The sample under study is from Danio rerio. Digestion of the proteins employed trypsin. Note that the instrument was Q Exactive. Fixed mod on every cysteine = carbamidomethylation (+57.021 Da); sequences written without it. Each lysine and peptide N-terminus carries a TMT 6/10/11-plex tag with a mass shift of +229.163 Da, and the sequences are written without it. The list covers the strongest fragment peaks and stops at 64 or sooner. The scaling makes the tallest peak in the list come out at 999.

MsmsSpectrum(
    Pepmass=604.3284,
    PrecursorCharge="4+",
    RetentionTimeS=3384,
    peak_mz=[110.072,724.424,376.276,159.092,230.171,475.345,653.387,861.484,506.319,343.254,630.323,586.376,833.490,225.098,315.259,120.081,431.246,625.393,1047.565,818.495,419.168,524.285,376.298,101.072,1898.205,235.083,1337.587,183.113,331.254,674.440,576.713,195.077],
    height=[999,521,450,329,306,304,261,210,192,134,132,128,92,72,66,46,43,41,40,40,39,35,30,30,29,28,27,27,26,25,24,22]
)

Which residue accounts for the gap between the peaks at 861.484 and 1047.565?
The distance between the peaks is 186.081, which fits the residue mass of tryptophan (W), 186.079.

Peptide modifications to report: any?
None.

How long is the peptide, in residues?
It has 17 residues.

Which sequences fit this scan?
- IYFAHWPDHSLGSAQVK (99%)

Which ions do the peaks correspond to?
  101.072 imm Q
  110.072 imm H
  120.081 imm F
  159.092 imm W
  225.098 int(HS)
  230.171 intact tag
  315.259 a1
  343.254 b1
  376.276 y1
  431.246 b5^2
  475.345 y2
  506.319 b2
  524.285 b6^2
  586.376 y3-17
  625.393 a3
  630.323 b8^2
  653.387 b3
  674.440 y4
  724.424 b4
  818.495 y6
  833.490 a5
  861.484 b5
  1047.565 b6

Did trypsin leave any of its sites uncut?
None present.